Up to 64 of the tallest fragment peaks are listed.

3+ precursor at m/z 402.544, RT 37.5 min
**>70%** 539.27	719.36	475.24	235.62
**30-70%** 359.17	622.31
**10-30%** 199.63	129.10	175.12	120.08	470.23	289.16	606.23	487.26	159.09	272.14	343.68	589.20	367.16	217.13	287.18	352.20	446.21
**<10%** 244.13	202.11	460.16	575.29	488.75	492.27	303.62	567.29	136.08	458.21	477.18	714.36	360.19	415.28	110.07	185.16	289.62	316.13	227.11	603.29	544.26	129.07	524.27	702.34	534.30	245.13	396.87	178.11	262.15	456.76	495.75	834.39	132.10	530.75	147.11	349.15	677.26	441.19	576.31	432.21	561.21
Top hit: KSRDPFWNR (0.99)
Molecular formula: C54H80N18O14; Calculated mass: 1204.6101 Da; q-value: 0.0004; Observed mass: 1204.610 Da; Residues whose order the peaks leave open: none
Peak labels: 120.08 imm(F), 159.09 imm(W), 175.12 y1, 178.11 b3-NH3++, 217.13 internal PF-CO, 235.62 b4-NH3++, 244.13 b4++, 245.13 internal PF, 272.14 y2-NH3, 289.16 y2, 359.17 internal SRD, 360.19 y5++, 396.87 parent-NH3+++, 458.21 y3-NH3, 470.23 b4-NH3, 475.24 y3, 487.26 b4, 495.75 y7++, 530.75 y8-NH3++, 539.27 y8++, 567.29 b5-NH3, 622.31 y4, 702.34 y5-NH3, 714.36 b6-NH3, 719.36 y5, 834.39 y6

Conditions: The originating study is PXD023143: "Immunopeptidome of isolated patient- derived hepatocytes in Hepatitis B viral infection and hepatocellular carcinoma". The biological material was derived from Homo sapiens. Sample details: extract: HLA-I bound peptides (immunoprecipitation). No protease digestion was performed before the peptides were measured. Instrument = Orbitrap Fusion Lumos; fragmentation = HCD.